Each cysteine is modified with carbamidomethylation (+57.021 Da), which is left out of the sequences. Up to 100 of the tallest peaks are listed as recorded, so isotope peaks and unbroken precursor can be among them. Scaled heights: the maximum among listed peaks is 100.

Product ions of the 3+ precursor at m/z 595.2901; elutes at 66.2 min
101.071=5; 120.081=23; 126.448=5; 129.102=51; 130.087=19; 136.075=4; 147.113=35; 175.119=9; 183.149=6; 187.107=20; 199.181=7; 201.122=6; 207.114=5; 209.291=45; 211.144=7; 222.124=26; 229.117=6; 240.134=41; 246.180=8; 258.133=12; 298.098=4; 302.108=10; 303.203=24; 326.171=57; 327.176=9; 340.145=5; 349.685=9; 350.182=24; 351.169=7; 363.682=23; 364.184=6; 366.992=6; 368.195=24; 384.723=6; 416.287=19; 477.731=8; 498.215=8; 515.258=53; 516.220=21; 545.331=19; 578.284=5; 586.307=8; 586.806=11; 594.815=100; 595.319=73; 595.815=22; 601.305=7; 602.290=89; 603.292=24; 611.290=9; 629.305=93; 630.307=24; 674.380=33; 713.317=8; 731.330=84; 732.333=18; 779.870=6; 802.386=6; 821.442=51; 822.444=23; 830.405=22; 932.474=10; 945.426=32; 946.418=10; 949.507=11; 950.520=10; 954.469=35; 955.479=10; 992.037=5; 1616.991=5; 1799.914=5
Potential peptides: {"AGHSYIPLDVESPNER": "firm"}
Monoisotopic mass: 1782.8537 Da | Precursor mass error: -2.9 ppm | Matched intensity: 45% | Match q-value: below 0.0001 | Species: Liquorilactobacillus hordei | Observed mass: 1782.848 Da | Order not fixed by the main ion series: A1-Y5, P13-E15
Annotation: 101.071 a2, 136.075 immonium Y, 175.119 y1, 183.149 int. IP-28, 201.122 int. LD-28, 211.144 int. IP, 229.117 int. LD, 258.133 y4^2, 326.171 int. PLD, 327.176 int. PLD M+1, 363.682 b7^2, 364.184 int. SYI, 515.258 y4, 516.220 b5, 578.284 y10^2, 601.305 a6, 602.290 y5, 603.292 y5 M+1, 611.290 b6-18, 629.305 b6, 630.307 b6 M+1, 713.317 y6-18, 731.330 y6, 732.333 y6 M+1, 830.405 y7, 945.426 y8, 954.469 b9, 955.479 b9 M+1

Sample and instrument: The sample: organism: Liquorilactobacillus hordei; strain: TMW 1.1822; material: whole culture cells; treatment: none (single culture); time: 10 hour; medium: water kefir medium. The proteins underwent trypsin digestion. Run on Q Exactive HF, fragmented with HCD.